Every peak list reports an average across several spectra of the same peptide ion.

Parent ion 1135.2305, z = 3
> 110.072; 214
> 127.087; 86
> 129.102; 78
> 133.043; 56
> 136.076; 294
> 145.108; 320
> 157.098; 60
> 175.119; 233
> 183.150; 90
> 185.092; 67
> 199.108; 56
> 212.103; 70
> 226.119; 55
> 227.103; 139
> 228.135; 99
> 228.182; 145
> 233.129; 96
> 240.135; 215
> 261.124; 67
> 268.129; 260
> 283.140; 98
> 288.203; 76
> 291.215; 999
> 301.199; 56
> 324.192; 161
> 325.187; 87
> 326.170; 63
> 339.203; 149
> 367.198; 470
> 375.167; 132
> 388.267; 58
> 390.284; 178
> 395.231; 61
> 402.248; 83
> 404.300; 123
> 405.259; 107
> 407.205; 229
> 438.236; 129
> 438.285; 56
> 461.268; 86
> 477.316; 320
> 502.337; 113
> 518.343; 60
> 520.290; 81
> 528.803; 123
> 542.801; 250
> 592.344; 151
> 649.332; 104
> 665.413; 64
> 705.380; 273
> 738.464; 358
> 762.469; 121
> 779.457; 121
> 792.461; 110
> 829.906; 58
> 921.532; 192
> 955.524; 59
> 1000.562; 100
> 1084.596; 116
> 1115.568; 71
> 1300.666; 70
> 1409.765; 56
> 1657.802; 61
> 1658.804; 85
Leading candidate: [iTRAQ4plex]-FDIEK[iTRAQ4plex]YPIDPYNFQTEC[Carbamidomethyl]YSIDSVK[iTRAQ4plex]
Assignment confidence: 99%
Also possible: none found
Modifications: an iTRAQ 4-plex tag on the N-terminus, an iTRAQ 4-plex tag on K5, carbamidomethylation on C17 and an iTRAQ 4-plex tag on K24
Molecular formula: C148[13C]9H231N32[15N]3O47S
Matched intensity: 44%
Residues the ladder does not order: F1-D2, P7-D9, P10-C17, S19-I20
Annotated peaks: 291.215 y1, 477.316 y3, 145.108 cleaved tag, 136.076 Y immonium, 705.380 b9++, 542.801 b6++, 407.205 b2, 921.532 b5, 390.284 y2, 592.344 y4, 375.167 int PYN, 1084.596 b6, 792.461 y6, 649.332 b4, 461.268 b5++, 520.290 b3, 326.170 int PID, 955.524 y7, 133.043 C(cam) immonium, 1409.765 b9

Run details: Organism(s): Plasmodium falciparum. Fragmentation used: HCD.